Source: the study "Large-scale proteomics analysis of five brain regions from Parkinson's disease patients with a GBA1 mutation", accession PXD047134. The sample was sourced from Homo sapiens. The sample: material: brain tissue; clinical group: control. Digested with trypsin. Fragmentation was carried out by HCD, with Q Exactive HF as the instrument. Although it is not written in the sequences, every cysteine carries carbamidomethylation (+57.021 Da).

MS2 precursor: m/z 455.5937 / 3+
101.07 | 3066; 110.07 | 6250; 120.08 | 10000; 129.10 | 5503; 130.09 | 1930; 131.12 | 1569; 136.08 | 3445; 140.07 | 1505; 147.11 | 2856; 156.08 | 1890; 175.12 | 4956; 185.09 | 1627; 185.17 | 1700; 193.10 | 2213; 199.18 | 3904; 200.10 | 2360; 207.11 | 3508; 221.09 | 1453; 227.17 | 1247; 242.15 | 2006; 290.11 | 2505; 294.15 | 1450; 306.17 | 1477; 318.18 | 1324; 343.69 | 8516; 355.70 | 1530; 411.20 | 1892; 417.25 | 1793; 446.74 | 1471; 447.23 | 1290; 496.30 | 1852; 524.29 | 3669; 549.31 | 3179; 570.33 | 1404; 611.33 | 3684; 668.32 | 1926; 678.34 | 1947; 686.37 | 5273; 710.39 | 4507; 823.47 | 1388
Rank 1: QTAQLIVGHVGNK [0.99]
PTMs: none
Elemental formula: C59H101N19O18
Calculated monoisotopic mass: 1363.7572 Da
Cleavages seen: 6 of 12
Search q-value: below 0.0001
From protein: Constitutive coactivator of PPAR-gamma-like protein 2 (FAM120C, Q9NX05)
Protein's organism: Homo sapiens
Neutral mass: 1363.759 Da
Order taken from the database: Q1-L5, G8-H9, G11-N12
Peak identities: a1 = 101.07, H immonium = 110.07, y1-18 = 129.10, y1-17 = 130.09, y1 = 147.11, int. VGH = 294.15, y6^2 = 306.17, y3 = 318.18, y7^2 = 355.70, b4-18 = 411.20, y4 = 417.25, b5-18 = 524.29, y6 = 611.33, y7 = 710.39, y8 = 823.47